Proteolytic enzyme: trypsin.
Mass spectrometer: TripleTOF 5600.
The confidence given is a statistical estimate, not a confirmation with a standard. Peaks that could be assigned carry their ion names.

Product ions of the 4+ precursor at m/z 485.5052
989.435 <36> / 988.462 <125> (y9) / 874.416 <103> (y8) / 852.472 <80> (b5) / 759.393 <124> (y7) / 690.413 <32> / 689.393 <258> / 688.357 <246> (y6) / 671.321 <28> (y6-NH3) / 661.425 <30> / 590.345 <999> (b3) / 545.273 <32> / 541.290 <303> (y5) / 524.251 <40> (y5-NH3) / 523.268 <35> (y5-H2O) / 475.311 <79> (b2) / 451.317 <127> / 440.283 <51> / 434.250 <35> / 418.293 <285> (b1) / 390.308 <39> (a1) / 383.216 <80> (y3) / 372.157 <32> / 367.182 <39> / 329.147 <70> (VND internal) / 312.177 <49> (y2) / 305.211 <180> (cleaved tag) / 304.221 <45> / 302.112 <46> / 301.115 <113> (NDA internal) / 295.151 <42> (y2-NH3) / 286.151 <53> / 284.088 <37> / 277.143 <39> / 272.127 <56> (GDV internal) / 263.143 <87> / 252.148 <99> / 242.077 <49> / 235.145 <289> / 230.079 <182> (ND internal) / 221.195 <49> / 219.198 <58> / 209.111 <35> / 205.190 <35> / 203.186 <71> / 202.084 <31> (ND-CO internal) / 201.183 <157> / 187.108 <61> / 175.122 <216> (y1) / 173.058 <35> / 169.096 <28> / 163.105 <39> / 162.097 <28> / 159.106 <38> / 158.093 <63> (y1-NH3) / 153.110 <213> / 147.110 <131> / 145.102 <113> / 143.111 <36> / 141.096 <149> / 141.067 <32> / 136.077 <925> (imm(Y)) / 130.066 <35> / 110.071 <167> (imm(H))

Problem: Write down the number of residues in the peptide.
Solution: Number of residues: 15.

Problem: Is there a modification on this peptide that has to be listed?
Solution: Yes. Modification(s): an iTRAQ 8-plex tag on the N-terminus.

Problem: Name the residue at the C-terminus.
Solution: Arginine, R.

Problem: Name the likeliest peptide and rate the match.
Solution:
1. (itraq8)-LGDVYVNDAFGTAHR (confident)

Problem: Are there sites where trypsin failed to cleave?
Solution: Zero.